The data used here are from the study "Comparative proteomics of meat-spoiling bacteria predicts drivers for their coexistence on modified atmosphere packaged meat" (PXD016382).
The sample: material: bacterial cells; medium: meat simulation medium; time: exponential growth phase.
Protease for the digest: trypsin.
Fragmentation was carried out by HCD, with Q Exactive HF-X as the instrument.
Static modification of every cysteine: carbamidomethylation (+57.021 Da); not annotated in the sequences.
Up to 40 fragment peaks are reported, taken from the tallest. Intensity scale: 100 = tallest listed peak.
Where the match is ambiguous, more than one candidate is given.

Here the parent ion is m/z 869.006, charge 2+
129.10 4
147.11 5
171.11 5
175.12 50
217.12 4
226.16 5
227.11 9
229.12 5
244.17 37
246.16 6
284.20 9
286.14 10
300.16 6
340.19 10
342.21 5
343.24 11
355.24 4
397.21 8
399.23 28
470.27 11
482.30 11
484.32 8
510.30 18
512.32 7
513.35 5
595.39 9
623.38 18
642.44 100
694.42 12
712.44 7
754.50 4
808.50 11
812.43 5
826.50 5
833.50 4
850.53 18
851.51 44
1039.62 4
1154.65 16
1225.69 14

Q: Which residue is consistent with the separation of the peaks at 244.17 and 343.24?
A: Measured gap 99.07 versus residue mass 99.07: a match to valine (V).

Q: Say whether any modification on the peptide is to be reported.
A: Yes. To report: deamidation on N7.

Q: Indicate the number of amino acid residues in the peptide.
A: 17 amino acid residues.

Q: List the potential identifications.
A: LGLDLAN[+0.9840]GEVLQAVVPK (prob. 0.98)

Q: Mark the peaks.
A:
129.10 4 y1-H2O
147.11 5 y1
171.11 5 b2
175.12 50 n/a
217.12 4 n/a
226.16 5 y2-H2O
227.11 9 n/a
229.12 5 n/a
244.17 37 y2
246.16 6 n/a
284.20 9 b3
286.14 10 int GLD
300.16 6 int DLA
340.19 10 n/a
342.21 5 n/a
343.24 11 y3
355.24 4 n/a
397.21 8 n/a
399.23 28 b4
470.27 11 int EVLQ
482.30 11 n/a
484.32 8 a5
510.30 18 n/a
512.32 7 b5
513.35 5 y5
595.39 9 n/a
623.38 18 n/a
642.44 100 n/a
694.42 12 n/a
712.44 7 n/a
754.50 4 y7
808.50 11 n/a
812.43 5 n/a
826.50 5 n/a
833.50 4 n/a
850.53 18 n/a
851.51 44 n/a
1039.62 4 y10
1154.65 16 y11
1225.69 14 y12

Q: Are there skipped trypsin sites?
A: There are none.

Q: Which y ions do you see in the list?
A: y1, y2, y3, y5, y7, y10, y11 and y12.

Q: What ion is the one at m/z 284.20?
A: m/z 284.20 represents b3, namely the first 3 residues (LGL), charge 1+.

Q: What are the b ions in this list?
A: b2, b3, b4 and b5.